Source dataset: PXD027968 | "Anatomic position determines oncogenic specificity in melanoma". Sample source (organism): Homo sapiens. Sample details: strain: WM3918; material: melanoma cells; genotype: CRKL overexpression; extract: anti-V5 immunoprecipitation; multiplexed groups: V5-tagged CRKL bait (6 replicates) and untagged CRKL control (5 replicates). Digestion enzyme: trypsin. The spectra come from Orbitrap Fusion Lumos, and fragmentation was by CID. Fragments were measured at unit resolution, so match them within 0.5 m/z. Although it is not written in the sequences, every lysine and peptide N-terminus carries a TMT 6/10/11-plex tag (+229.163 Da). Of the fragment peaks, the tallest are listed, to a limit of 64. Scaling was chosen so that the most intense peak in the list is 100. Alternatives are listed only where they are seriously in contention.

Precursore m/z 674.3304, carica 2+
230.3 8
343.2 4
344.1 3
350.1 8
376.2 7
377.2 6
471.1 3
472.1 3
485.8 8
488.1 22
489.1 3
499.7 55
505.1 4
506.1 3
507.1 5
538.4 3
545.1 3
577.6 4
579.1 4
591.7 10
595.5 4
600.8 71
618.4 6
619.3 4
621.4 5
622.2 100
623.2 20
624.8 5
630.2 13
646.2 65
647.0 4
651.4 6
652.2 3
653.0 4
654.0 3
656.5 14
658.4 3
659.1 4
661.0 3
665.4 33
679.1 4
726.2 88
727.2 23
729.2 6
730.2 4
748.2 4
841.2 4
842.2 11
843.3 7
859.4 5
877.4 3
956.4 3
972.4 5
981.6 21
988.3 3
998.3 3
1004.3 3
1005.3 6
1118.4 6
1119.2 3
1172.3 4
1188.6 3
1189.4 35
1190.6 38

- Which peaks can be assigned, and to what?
  350.1 = y3, 726.2 = y6, 841.2 = y7, 1004.3 = y8, 507.1 = b3, 622.2 = b4, 679.1 = b5, 842.2 = b6, 998.3 = b7, 499.7 = b7++, 591.7 = b9++, 488.1 = y4-H2O, 665.4 = precursor-H2O++, 623.2 = b4 isotope, 727.2 = y6 isotope, 843.3 = b6 isotope

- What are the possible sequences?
  GGYDGYRPSF
Probability: 0.99